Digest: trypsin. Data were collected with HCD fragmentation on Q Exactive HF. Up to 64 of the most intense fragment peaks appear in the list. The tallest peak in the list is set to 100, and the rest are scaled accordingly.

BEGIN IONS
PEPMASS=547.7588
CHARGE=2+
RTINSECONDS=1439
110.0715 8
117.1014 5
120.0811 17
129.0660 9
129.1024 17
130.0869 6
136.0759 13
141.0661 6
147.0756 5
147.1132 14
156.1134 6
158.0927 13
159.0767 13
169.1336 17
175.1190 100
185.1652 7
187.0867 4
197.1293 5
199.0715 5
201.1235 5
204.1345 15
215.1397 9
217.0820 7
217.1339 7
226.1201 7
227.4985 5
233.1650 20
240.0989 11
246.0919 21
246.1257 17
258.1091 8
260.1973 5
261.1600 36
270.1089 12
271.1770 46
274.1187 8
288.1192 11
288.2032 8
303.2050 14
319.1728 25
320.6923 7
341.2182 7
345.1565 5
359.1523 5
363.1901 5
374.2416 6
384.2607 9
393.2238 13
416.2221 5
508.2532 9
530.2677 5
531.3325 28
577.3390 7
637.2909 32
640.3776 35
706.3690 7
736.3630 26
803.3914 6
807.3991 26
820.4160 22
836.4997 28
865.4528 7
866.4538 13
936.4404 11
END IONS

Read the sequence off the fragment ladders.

The precursor at m/z 547.7588 with charge 2+ has a neutral mass of 1093.503 Da.

y ladder from the C-terminus, baseline water + proton = 19.018:
y1 175.1190: +156.1012 = R
y3 393.2238: +218.1048 = a gap consistent with A + F
y4 508.2532: +115.0294 = D
y5 637.2909: +129.0377 = E
y6 736.3630: +99.0721 = V
y7 807.3991: +71.0361 = A
y8 936.4404: +129.0413 = E
Whole peptide (MH+) minus the last y ion: 158.07 = a gap consistent with A + S, or G + T

b-ion ladder, read starting at the N-terminus, from a single proton (1.007):
b2 159.0767: +158.0694 = a gap consistent with A + S, or G + T
b3 288.1192: +129.0425 = E
b4 359.1523: +71.0331 = A

Result: <158.0694>EAVED<218.1048>R, incomplete where a mass is shown.

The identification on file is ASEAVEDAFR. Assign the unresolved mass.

158.0694: AS, 158.069 by calculation
218.1048: AF, 218.106 by calculation
Calculated mass 1093.504 Da; observed 1093.503 Da.

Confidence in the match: firm
Peaks accounted for: 175.1190 [y1], 393.2238 [y3], 508.2532 [y4], 637.2909 [y5], 736.3630 [y6], 807.3991 [y7], 936.4404 [y8], 159.0767 [b2], 288.1192 [b3], 359.1523 [b4], 158.0927 [y1-NH3], 141.0661 [b2-H2O], 270.1089 [b3-H2O], 120.0811 [imm F]